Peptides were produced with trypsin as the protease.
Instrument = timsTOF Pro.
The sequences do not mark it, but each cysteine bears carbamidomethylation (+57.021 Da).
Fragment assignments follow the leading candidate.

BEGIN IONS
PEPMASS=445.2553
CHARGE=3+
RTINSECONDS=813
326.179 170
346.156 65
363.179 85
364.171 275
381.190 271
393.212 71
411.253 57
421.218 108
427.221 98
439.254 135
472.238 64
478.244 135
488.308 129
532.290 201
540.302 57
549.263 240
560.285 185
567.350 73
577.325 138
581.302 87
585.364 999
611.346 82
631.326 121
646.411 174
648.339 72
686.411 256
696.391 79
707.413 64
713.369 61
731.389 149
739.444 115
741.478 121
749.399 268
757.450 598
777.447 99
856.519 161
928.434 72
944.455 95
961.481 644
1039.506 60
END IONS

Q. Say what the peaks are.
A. 363.179 b3-H2O | 381.190 b3 | 427.221 internal TPDI | 439.254 precursor-H2O+++ | 472.238 b9-H2O++ | 478.244 b4 | 488.308 y4 | 560.285 b5-NH3 | 567.350 y5-H2O | 585.364 y5 | 631.326 b6-NH3 | 686.411 y6 | 731.389 b7-H2O | 739.444 y7-H2O | 749.399 b7 | 757.450 y7 | 856.519 y8 | 944.455 b9-NH3 | 961.481 b9

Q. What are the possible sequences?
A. KDHPVATPDILK (0.99)

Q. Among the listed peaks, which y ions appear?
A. y4, y5, y6, y7 and y8.

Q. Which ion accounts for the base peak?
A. m/z 585.364 is y5: the last 5 residues (PDILK), charge 1+.

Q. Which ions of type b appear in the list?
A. b3, b4, b7 and b9.